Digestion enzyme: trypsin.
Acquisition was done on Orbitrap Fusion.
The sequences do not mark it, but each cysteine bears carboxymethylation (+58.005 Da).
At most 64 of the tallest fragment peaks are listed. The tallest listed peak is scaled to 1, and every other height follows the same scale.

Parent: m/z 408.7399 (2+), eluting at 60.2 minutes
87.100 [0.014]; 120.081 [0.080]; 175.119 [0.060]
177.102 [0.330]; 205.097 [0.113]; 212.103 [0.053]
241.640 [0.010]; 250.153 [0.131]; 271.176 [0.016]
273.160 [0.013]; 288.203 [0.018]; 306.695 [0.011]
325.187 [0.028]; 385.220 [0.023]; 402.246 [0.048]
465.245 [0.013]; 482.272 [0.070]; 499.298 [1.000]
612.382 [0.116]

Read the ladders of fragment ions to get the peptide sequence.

The precursor at m/z 408.7399, charge 2+, has a neutral mass of 815.465 Da.

y series, C-terminal residue first, counted from water plus a proton (19.018):
y1 175.119: +156.101 = R
y2 288.203: +113.084 = L/I
y3 402.246: +114.043 = N
y4 499.298: +97.052 = P
y5 612.382: +113.084 = L/I
MH+ minus the last y ion: 204.09 = a gap that fits F + G (order open)

Sequence with mass gaps: (204.09 Da)LPNLR. Mass does not tell L from I, so L stands for either.

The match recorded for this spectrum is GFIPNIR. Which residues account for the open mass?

- GF: calculated 204.090, observed 204.09
Peptide mass: 815.465 Da (calculated).

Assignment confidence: near certain, 99%
Peak identities:
- imm. F, 120.08
- y(1), 175.12
- a(2), 177.10
- b(2), 205.10
- internal-PN, 212.10
- y(4)-NH3++, 241.64
- y(4)++, 250.15
- y(2)-NH3, 271.18
- y(2), 288.20
- y(5)++, 306.70
- internal-IPN, 325.19
- y(3)-NH3, 385.22
- y(3), 402.25
- y(4)-NH3, 482.27
- y(4), 499.30
- y(5), 612.38